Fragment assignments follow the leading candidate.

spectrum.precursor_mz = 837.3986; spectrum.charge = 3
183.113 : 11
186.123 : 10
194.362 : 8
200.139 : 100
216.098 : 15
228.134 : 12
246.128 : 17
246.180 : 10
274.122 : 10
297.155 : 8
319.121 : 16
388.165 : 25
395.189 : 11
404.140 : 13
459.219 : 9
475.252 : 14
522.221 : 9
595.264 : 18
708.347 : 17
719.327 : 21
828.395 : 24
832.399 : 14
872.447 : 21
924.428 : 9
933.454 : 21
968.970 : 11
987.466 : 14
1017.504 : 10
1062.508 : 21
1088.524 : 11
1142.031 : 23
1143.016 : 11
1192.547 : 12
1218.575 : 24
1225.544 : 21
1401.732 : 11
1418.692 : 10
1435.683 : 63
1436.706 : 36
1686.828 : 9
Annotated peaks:
y2: 246.180
y4: 475.252
y6: 719.327
y7: 832.399
y8: 933.454
y9: 1062.508
y10: 1225.544
y12: 1435.683
y17++: 968.970
y18+++: 708.347
y19++: 1142.031
b2: 228.134
b3: 388.165
y12-NH3: 1418.692
a2: 200.139
internal-QS: 216.098
internal-IC[Carbamidomethyl]-CO: 246.128
internal-IC[Carbamidomethyl]: 274.122
internal-C[Carbamidomethyl]WG: 404.140
Possible identities:
#1 NIC[Carbamidomethyl]WGTQSKPLYETIEDNDVK: 99%
Formula: C109H168N28O38S
Precursor error: -2.2 ppm
Explained intensity: 60%
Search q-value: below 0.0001
Observed mass: 2509.174 Da
Residues the ladder does not order: N1-I2, G5-K9, P10-L11, E16-D17, N18-D19, V20-K21

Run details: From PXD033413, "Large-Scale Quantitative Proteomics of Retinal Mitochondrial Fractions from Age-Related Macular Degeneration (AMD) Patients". Material from Homo sapiens was analysed. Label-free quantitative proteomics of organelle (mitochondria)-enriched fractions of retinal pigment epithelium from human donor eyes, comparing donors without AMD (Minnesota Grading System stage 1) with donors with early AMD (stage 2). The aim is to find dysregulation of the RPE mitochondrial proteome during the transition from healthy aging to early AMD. Experimental condition: material: retinal pigment epithelium, organelle-enriched fraction; clinical group: early AMD (Minnesota Grading System stage 2). The proteins underwent trypsin digestion. Which instrument? Orbitrap Fusion Lumos.